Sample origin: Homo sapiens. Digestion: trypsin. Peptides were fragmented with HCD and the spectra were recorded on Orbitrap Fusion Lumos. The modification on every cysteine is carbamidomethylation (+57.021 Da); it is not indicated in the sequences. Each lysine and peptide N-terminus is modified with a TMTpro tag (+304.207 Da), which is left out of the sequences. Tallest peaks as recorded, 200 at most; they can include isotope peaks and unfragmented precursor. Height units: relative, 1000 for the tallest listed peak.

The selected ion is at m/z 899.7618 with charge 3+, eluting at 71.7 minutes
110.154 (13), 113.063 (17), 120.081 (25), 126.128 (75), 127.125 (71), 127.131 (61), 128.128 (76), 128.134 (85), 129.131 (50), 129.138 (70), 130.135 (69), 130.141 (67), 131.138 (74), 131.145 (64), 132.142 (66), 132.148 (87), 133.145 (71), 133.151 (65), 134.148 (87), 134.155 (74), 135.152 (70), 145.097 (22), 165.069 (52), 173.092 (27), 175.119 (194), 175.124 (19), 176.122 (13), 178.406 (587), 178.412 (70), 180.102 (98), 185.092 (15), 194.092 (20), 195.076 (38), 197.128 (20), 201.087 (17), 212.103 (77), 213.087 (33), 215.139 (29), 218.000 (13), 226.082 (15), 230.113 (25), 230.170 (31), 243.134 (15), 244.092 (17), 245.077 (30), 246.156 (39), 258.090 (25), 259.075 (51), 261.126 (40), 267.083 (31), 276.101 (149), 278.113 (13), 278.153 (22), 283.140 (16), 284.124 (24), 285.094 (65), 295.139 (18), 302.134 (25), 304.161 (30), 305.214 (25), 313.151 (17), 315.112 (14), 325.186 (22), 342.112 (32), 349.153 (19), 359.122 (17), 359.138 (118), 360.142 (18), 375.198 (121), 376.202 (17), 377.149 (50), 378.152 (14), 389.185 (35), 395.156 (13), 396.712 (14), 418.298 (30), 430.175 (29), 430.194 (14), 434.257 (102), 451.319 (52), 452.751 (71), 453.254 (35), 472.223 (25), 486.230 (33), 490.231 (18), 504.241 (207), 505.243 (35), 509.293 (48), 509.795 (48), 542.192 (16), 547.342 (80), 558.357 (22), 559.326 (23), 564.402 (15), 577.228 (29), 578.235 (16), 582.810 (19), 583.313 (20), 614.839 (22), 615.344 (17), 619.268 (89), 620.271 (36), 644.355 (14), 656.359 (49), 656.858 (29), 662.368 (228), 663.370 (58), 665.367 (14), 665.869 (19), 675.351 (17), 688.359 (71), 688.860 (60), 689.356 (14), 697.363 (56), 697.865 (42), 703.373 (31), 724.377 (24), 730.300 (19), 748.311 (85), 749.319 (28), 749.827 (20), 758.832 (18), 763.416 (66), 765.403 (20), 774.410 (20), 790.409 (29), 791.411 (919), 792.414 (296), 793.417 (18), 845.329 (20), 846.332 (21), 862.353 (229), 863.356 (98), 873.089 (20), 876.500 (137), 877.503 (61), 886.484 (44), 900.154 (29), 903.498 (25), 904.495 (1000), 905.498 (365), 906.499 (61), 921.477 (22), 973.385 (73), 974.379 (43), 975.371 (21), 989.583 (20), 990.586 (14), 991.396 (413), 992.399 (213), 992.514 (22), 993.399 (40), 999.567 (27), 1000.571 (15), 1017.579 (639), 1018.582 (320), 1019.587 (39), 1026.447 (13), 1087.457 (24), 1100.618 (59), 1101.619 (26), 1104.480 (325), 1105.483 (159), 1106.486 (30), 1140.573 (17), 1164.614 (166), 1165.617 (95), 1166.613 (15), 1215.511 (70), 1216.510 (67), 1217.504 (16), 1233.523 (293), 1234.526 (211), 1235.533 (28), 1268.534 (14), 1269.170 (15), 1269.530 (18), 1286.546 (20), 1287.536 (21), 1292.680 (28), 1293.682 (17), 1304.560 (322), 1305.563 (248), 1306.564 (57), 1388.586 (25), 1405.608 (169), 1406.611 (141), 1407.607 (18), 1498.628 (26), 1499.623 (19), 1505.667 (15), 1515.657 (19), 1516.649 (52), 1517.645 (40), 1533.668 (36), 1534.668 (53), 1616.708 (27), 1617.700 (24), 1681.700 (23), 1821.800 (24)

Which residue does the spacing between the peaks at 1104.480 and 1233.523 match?
The gap equals 129.043 and corresponds to glutamate (E), which has a residue mass of 129.043.

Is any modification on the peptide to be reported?
Modified: yes (oxidation on M7).

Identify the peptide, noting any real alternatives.
ELDEIIM(+15.99)QTAEIENEDEAER - high, 99%

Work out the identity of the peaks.
m/z 126.128: reporter
m/z 127.125: reporter
m/z 127.131: reporter
m/z 128.128: reporter
m/z 128.134: reporter
m/z 129.131: reporter
m/z 129.138: reporter
m/z 130.135: reporter
m/z 130.141: reporter
m/z 131.138: reporter
m/z 131.145: reporter
m/z 132.142: reporter
m/z 132.148: reporter
m/z 133.145: reporter
m/z 133.151: reporter
m/z 134.148: reporter
m/z 134.155: reporter
m/z 135.152: reporter
m/z 145.097: TA-CO internal
m/z 173.092: TA internal
m/z 175.119: y(1)
m/z 176.122: y(1) isotope
m/z 201.087: AE internal
m/z 212.103: QT-H2O internal
m/z 215.139: EI-CO internal
m/z 226.082: EN-H2O internal
m/z 230.113: QT internal
m/z 243.134: EI internal
m/z 244.092: EN internal
m/z 245.077: DE internal
m/z 261.126: IM(+15.99) internal
m/z 276.101: M(+15.99)Q internal
m/z 284.124: TAE-H2O internal
m/z 302.134: TAE internal
m/z 304.161: y(2)
m/z 305.214: intact tag
m/z 359.122: NED internal
m/z 359.138: M(+15.99)QT-H2O internal
m/z 360.142: M(+15.99)QT-H2O internal isotope
m/z 375.198: y(3)
m/z 376.202: y(3) isotope
m/z 377.149: M(+15.99)QT internal
m/z 378.152: M(+15.99)QT internal isotope
m/z 389.185: IM(+15.99)Q internal
m/z 430.194: QTAE internal
m/z 434.257: b(1)
m/z 486.230: y(4)-H2O
m/z 490.231: IM(+15.99)QT internal
m/z 504.241: y(4)
m/z 505.243: y(4) isotope
m/z 547.342: b(2)
m/z 619.268: y(5)
m/z 620.271: y(5) isotope
m/z 644.355: b(3)-H2O
m/z 662.368: b(3)
m/z 663.370: b(3) isotope
m/z 730.300: y(6)-H2O
m/z 748.311: y(6)
m/z 749.319: y(6) isotope
m/z 763.416: a(4)
m/z 791.411: b(4)
m/z 792.414: b(4) isotope
m/z 793.417: b(4) 2nd isotope
m/z 845.329: y(7)-NH3
m/z 846.332: y(7)-NH3 isotope
m/z 862.353: y(7)
m/z 863.356: y(7) isotope
m/z 876.500: a(5)
m/z 877.503: a(5) isotope
m/z 886.484: b(5)-H2O
m/z 904.495: b(5)
m/z 905.498: b(5) isotope
m/z 906.499: b(5) 2nd isotope
m/z 973.385: y(8)-H2O
m/z 989.583: a(6)
m/z 990.586: a(6) isotope
m/z 991.396: y(8)
m/z 992.399: y(8) isotope
m/z 993.399: y(8) 2nd isotope
m/z 999.567: b(6)-H2O
m/z 1000.571: b(6)-H2O isotope
m/z 1017.579: b(6)
m/z 1018.582: b(6) isotope
m/z 1019.587: b(6) 2nd isotope
m/z 1087.457: y(9)-NH3
m/z 1100.618: b(7)-CH4SO
m/z 1101.619: b(7)-CH4SO isotope
m/z 1104.480: y(9)
m/z 1105.483: y(9) isotope
m/z 1106.486: y(9) 2nd isotope
m/z 1164.614: b(7)
m/z 1165.617: b(7) isotope
m/z 1166.613: b(7) 2nd isotope
m/z 1215.511: y(10)-H2O
m/z 1216.510: y(10)-H2O isotope
m/z 1217.504: y(10)-H2O 2nd isotope
m/z 1233.523: y(10)
m/z 1234.526: y(10) isotope
m/z 1235.533: y(10) 2nd isotope
m/z 1286.546: y(11)-H2O
m/z 1287.536: y(11)-NH3
m/z 1292.680: b(8)
m/z 1293.682: b(8) isotope
m/z 1304.560: y(11)
m/z 1305.563: y(11) isotope
m/z 1306.564: y(11) 2nd isotope
m/z 1388.586: y(12)-NH3
m/z 1405.608: y(12)
m/z 1406.611: y(12) isotope
m/z 1407.607: y(12) 2nd isotope
m/z 1515.657: y(13)-H2O
m/z 1516.649: y(13)-NH3
m/z 1517.645: y(13)-NH3 isotope
m/z 1533.668: y(13)
m/z 1534.668: y(13) isotope
m/z 1616.708: y(14)-CH4SO
m/z 1617.700: y(14)-CH4SO isotope

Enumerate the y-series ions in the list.
y1, y2, y3, y4, y5, y6, y7, y8, y9, y10, y11, y12 and y13.

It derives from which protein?
Progesterone-induced-blocking factor 1 (PIBF1, Q8WXW3), residues 536 to 555.

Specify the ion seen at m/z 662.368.
m/z 662.368 is labelled b(3), which refers to the first 3 residues (ELD), charge 1+.